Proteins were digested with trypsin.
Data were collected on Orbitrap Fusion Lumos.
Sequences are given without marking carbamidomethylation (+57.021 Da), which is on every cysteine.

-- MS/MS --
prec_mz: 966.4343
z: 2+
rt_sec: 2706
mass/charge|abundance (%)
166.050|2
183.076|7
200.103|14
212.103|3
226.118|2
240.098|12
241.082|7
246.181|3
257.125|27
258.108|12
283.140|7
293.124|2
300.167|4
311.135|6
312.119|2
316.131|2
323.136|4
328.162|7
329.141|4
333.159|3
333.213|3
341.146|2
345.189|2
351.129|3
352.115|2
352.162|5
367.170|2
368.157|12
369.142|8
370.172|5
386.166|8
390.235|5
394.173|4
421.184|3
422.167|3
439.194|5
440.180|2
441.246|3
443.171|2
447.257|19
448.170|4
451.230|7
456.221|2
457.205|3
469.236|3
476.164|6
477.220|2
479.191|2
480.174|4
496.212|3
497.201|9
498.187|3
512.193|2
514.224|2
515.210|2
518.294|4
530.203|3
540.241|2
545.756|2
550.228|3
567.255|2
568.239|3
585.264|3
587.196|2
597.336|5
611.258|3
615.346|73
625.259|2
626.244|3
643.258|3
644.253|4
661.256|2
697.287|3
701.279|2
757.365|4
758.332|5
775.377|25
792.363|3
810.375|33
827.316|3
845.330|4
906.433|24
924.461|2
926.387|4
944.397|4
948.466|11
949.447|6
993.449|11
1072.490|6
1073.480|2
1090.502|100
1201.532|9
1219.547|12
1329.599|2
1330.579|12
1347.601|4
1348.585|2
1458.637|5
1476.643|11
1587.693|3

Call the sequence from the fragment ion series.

Neutral mass 1930.854 Da (precursor m/z 966.4343, 2+).

Starting from water plus a proton (19.018), the y series reads from the C-terminus:
y2 246.181: +227.163 = tentatively K + V, order unknown
y3 333.213: +87.032 = S
y4 390.235: +57.022 = G
y5 447.257: +57.022 = G
y6 518.294: +71.037 = A
y7 615.346: +97.052 = P
y8 775.377: +160.031 = C(+57.02)
y10 993.449: +218.072 = tentatively A + M(+15.99), or M + S, order unknown
y11 1090.502: +97.053 = P
y12 1219.547: +129.045 = E
y13 1347.601: +128.054 = Q
y14 1476.643: +129.042 = E
Taking the last y ion from MH+ leaves 455.22 = a gap, not read here

Stepping through the b ions from the N-terminus, beginning from a proton (1.007):
b2 200.103: +199.096 = tentatively A + Q, order unknown
b3 257.125: +57.022 = G
b4 328.162: +71.037 = A
b5 456.221: +128.059 = Q
b6 585.264: +129.043 = E

Putting the steps together: {199.096}GAQEQEP{218.072}CPAGGS{227.163}. This is not a full sequence.

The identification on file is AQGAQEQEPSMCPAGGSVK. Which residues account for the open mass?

AQ weighs 199.096, for the gap of 199.096.
SM weighs 218.073, for the gap of 218.072.
VK weighs 227.163, for the gap of 227.163.
Peptide mass: 1930.851 Da (calculated).

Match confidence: confident, 99%
Peak labels:
183.076,b(2)-NH3
200.103,b(2)
226.118,internal PAG
240.098,b(3)-NH3
246.181,y(2)
257.125,b(3)
258.108,internal QE
283.140,internal PAGG
300.167,a(4)
311.135,b(4)-NH3
316.131,internal PSM
328.162,b(4)
333.213,y(3)
368.157,internal QEQ-H2O
370.172,internal PAGGS
386.166,internal QEQ
390.235,y(4)
439.194,b(5)-NH3
447.257,y(5)
456.221,b(5)
457.205,internal AQEQ
476.164,internal PSMC
515.210,internal QEQE
518.294,y(6)
545.756,y(11)²⁺
567.255,b(6)-H2O
568.239,b(6)-NH3
585.264,b(6)
597.336,y(7)-H2O
615.346,y(7)
644.253,internal PSMCPA
757.365,y(8)-H2O
775.377,y(8)
993.449,y(10)
1072.490,y(11)-H2O
1073.480,y(11)-NH3
1090.502,y(11)
1201.532,y(12)-H2O
1219.547,y(12)
1329.599,y(13)-H2O
1330.579,y(13)-NH3
1347.601,y(13)
1458.637,y(14)-H2O
1476.643,y(14)